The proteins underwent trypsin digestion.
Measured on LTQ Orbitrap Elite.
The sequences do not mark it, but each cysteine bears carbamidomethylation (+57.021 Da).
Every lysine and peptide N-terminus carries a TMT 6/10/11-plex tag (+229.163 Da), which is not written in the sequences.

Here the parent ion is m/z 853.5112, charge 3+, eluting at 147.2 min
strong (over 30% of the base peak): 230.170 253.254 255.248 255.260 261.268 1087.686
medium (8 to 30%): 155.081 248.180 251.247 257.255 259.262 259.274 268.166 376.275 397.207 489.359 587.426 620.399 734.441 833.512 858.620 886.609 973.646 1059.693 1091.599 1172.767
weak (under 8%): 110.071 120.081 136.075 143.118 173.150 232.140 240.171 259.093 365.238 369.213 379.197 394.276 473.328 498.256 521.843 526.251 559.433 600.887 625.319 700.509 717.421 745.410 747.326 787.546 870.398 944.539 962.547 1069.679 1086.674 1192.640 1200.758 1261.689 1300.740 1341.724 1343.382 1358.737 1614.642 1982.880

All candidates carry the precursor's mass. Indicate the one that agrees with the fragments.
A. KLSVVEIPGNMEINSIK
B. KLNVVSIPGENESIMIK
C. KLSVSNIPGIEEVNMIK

Answer: C
Compare the matched b and y ions: 7 for A, 6 for B and 18 for C.

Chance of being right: 99%
What each peak is:
m/z 1087.69: b6
m/z 230.17: whole tag
m/z 973.65: b5
m/z 1059.69: a6
m/z 734.44: y4
m/z 376.28: y1
m/z 155.08: internal-PG
m/z 489.36: y2
m/z 620.40: y3
m/z 858.62: a4
m/z 833.51: y5
m/z 886.61: b4
m/z 1172.77: a7
m/z 1091.60: y7
m/z 268.17: internal-IPG
m/z 397.21: internal-PGIE
m/z 587.43: b1
m/z 526.25: internal-PGIEE
m/z 787.55: b3
m/z 1358.74: y10
m/z 1261.69: y9
m/z 1200.76: b7
m/z 1069.68: b6-H2O
m/z 962.55: y6
m/z 259.09: internal-EE
m/z 394.28: b3(2+)
m/z 700.51: b2
m/z 600.89: b7(2+)
m/z 1341.72: y10-NH3
m/z 717.42: y4-NH3
m/z 559.43: a1
m/z 625.32: internal-PGIEEV
m/z 944.54: y6-H2O